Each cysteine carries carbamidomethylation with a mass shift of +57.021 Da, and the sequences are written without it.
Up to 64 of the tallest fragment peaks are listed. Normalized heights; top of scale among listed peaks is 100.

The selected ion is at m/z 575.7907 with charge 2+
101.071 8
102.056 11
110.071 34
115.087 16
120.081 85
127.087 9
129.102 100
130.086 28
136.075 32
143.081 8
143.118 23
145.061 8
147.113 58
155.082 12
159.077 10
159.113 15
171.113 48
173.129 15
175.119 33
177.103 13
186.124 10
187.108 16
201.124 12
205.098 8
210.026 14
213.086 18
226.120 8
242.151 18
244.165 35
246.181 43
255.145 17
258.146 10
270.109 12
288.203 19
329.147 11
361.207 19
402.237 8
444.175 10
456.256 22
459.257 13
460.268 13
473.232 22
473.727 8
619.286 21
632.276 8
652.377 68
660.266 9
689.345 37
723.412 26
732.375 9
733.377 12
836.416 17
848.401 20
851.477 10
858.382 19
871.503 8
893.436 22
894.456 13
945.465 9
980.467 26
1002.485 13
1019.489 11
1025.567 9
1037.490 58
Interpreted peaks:
* 120.081 = F immonium
* 129.102 = y1-H2O
* 130.086 = y1-NH3
* 143.118 = a2
* 147.113 = y1
* 171.113 = b2
* 246.181 = y2
* 258.146 = b3
* 329.147 = int. DNV
* 361.207 = y3
* 444.175 = int. DNVD
* 689.345 = y6
* 836.416 = y7
* 893.436 = y8
* 980.467 = y9
* 1037.490 = y10
Possible sequences:
* IGSGFDNVDVK: 99%
Modified residues: none
Formula: C50H79N13O18
Theoretical neutral mass: 1149.5666 Da
Mass error: +0.2 ppm
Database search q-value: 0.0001
Protein match: C-terminal-binding protein (DPMN_165708, A0A9D4IWW2)

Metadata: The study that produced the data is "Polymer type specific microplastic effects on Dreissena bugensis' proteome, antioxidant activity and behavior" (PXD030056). This one is from Dreissena rostriformis bugensis. Recorded for this sample: material: digestive gland. Proteins were proteolysed with trypsin. Which instrument? Q Exactive HF-X.